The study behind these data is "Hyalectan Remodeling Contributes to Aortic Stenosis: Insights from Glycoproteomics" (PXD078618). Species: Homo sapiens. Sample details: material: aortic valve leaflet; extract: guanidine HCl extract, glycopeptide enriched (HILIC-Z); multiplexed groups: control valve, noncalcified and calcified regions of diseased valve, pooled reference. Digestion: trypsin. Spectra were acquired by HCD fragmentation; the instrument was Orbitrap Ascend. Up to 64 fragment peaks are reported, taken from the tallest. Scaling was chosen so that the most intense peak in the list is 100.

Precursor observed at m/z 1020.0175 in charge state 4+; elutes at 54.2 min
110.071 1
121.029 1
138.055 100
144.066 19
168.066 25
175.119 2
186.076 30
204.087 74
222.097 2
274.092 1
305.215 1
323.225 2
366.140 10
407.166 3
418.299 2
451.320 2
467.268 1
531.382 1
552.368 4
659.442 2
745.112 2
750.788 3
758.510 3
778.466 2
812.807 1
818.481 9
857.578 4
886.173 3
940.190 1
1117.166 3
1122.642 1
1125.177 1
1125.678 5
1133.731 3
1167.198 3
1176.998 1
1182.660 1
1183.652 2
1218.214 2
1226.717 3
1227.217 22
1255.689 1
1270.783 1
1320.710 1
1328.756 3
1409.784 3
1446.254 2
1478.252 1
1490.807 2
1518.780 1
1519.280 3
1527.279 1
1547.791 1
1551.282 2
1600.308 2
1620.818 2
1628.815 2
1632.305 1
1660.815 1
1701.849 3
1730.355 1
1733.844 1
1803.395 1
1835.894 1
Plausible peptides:
  (tmtpro)-LLQVVYLHSNNITK(tmtpro) with an N-glycan of about 1826 Da, composition not settled, taking the precursor as the M+1 isotope peak (prob. 90%)
Ion assignments:
| m/z | ion |
|---|---|
| 138.055 | ox HexNAc fragment |
| 204.087 | ox HexNAc |
| 186.076 | ox HexNAc-H2O |
| 168.066 | ox HexNAc-2H2O |
| 1227.217 | Y1 2+ |
| 144.066 | ox HexNAc fragment |
| 366.140 | ox HexHexNAc |
| 818.481 | Y1 3+ |
| 1125.678 | Y0 2+ |
| 857.578 | b5 |
| 552.368 | y2 |
| 1328.756 | Y2 2+ |
| 750.788 | Y0 3+ |
| 758.510 | b4 |
| 1133.731 | b7 |
| 1409.784 | Y3 2+ |
| 886.173 | Y2 3+ |
| 659.442 | b3 |
| 451.320 | y1 |
| 1490.807 | Y4 2+ |
| 418.299 | b1 |
| 110.071 | imm(H) |
| 940.190 | Y3 3+ |
| 1270.783 | b8 |
| 305.215 | cleaved tag |
| 531.382 | b2 |